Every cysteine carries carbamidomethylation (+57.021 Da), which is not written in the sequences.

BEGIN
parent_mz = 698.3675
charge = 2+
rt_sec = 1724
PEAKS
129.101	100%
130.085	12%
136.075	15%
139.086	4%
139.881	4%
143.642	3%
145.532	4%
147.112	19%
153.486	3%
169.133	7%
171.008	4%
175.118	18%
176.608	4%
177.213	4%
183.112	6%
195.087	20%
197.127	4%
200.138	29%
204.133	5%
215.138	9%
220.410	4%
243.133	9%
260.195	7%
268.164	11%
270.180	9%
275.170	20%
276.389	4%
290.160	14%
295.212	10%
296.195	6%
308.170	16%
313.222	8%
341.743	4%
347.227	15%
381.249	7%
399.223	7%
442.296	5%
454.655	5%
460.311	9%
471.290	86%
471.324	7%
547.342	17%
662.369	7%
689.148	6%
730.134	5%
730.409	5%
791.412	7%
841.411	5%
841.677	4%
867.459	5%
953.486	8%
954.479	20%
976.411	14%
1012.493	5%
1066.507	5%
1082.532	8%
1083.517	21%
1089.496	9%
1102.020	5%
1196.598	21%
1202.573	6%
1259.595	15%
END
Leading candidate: AKLEYEN(+0.98)SLSLK (0.99)
Bond coverage: 10 of 11; Precursor neutral mass: 1394.720 Da; Residues whose order the peaks leave open: A1-K2
Ions assigned: 129.101 y_1-18, 130.085 y_1-17, 136.075 imm Y, 147.112 y_1, 183.112 b_2-17, 200.138 b_2, 260.195 y_2, 295.212 b_3-18, 296.195 b_3-17, 313.222 b_3, 347.227 y_3, 442.296 y_4-18, 460.311 y_4, 547.342 y_5, 662.369 y_6, 791.412 y_7, 954.479 y_8, 1083.517 y_9, 1196.598 y_10

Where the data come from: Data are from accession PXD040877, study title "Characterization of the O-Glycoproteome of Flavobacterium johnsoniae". The sample was sourced from Flavobacterium johnsoniae UW101. Conditions of this sample: strain: UW101; material: soluble fraction; extract: SDS-PAGE gel bands, trypsin digest. The protein sample was treated with trypsin for digestion. Spectra were acquired on Orbitrap Fusion Lumos.